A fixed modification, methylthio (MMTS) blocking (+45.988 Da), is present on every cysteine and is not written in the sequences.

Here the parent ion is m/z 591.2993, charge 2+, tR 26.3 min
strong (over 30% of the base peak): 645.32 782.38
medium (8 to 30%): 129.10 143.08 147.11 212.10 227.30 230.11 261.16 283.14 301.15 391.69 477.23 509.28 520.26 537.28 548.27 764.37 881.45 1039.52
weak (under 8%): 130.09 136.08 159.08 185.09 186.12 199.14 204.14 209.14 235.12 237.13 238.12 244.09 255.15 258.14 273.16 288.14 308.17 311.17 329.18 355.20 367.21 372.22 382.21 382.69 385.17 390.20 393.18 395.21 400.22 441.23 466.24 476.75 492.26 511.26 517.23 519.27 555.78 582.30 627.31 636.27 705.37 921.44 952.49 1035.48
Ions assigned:
y1 +K 147.11
y2 +G 204.14
y3 +G 261.16
y4 +E 390.20
y5 +S 477.23
y6 +A 548.27
y7 +P 645.32
y8 +H 782.38
y8++ 391.69
y9 +V 881.45
y9++ 441.23
y10 +A 952.49
y10++ 476.75
y11 +S 1039.52
y11++ 520.26
y12++ +A 555.78
b2 +AA 143.08
b3 +S 230.11
b4 +A 301.15
b5 +V 400.22
b6 +H 537.28
b8 +PA 705.37
b10 +SE 921.44
b12 +GG 1035.48
y1-H2O 129.10
y1-NH3 130.09
y2-H2O 186.12
y7-H2O 627.31
y8-H2O 764.37
y8-H2O++ 382.69
y11-H2O++ 511.26
b3-H2O 212.10
b4-H2O 283.14
b5-H2O 382.21
b6-H2O 519.27
a4 273.16
a5 372.22
a6 509.28
prec-H2O++ 582.30
internal-AS 159.08
internal-VH-CO 209.14
internal-HP 235.12
internal-VH 237.13
internal-EGG 244.09
internal-SAV 258.14
internal-AVH 308.17
internal-ASAV 329.18
internal-PASE 385.17
internal-SAVH 395.21
Call: AASAVHPASEGGK
Confidence in the match: very strong, 99%
Other possibilities: none
Elemental formula: C49H80N16O18
Precursor error: +0.3 ppm
Explained intensity: 91%
Cleavages seen: 12 of 12
Neutral mass: 1180.584 Da
Cleavage: one end was not made by the enzyme

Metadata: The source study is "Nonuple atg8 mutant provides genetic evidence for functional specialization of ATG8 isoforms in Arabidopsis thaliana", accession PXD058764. Organism(s): Arabidopsis thaliana. Sample details: strain: Col-0; material: seedlings, 7-day-old; extract: streptavidin pull-down of biotinylated proteins, on-bead trypsin digest. Protease: trypsin. MS2 spectra: HCD, acquired on Orbitrap Exploris 480.